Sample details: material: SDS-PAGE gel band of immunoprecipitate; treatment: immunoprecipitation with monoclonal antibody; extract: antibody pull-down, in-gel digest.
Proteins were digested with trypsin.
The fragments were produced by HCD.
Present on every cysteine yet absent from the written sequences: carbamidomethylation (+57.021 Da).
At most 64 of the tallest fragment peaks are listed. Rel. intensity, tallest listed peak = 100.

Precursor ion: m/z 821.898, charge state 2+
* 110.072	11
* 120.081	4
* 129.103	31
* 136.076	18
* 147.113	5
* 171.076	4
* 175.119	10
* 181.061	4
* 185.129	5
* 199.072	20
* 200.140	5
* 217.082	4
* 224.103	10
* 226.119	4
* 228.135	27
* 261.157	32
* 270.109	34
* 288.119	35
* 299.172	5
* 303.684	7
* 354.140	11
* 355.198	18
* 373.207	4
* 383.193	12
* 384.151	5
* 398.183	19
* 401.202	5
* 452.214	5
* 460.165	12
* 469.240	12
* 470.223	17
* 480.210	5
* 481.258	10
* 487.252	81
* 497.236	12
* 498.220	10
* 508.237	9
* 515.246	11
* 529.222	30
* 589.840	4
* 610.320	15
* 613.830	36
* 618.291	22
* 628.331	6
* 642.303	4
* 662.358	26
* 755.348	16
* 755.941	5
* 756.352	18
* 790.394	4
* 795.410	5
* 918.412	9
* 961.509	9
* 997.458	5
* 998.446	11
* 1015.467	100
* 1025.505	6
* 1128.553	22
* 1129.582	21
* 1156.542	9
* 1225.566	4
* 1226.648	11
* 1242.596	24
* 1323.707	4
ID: ESALNLPYHMPENK, probability 0.99
Bond coverage: 11 of 13; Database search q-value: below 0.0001; Taxon: Homo sapiens; Measured neutral mass: 1641.781 Da
Peak labels:
* 110.072	11 <imm. H>
* 120.081	4 <?>
* 129.103	31 <y1-H2O>
* 136.076	18 <imm. Y>
* 147.113	5 <y1>
* 171.076	4 <?>
* 175.119	10 <?>
* 181.061	4 <?>
* 185.129	5 <internal AL>
* 199.072	20 <b2-H2O>
* 200.140	5 <internal LN-CO>
* 217.082	4 <b2>
* 224.103	10 <?>
* 226.119	4 <?>
* 228.135	27 <internal LN>
* 261.157	32 <y2>
* 270.109	34 <b3-H2O>
* 288.119	35 <b3>
* 299.172	5 <internal ALN>
* 303.684	7 <?>
* 354.140	11 <?>
* 355.198	18 <?>
* 373.207	4 <a4>
* 383.193	12 <b4-H2O>
* 384.151	5 <?>
* 398.183	19 <internal PYH>
* 401.202	5 <b4>
* 452.214	5 <?>
* 460.165	12 <?>
* 469.240	12 <y4-H2O>
* 470.223	17 <y4-NH3>
* 480.210	5 <?>
* 481.258	10 <?>
* 487.252	81 <y4>
* 497.236	12 <b5-H2O>
* 498.220	10 <b5-NH3>
* 508.237	9 <y8++>
* 515.246	11 <b5>
* 529.222	30 <internal PYHM>
* 589.840	4 <?>
* 610.320	15 <b6-H2O>
* 613.830	36 <?>
* 618.291	22 <y5>
* 628.331	6 <b6>
* 642.303	4 <?>
* 662.358	26 <?>
* 755.348	16 <y6>
* 755.941	5 <?>
* 756.352	18 <?>
* 790.394	4 <?>
* 795.410	5 <?>
* 918.412	9 <y7>
* 961.509	9 <?>
* 997.458	5 <y8-H2O>
* 998.446	11 <y8-NH3>
* 1015.467	100 <y8>
* 1025.505	6 <b9>
* 1128.553	22 <y9>
* 1129.582	21 <?>
* 1156.542	9 <b10>
* 1225.566	4 <y10-NH3>
* 1226.648	11 <?>
* 1242.596	24 <y10>
* 1323.707	4 <?>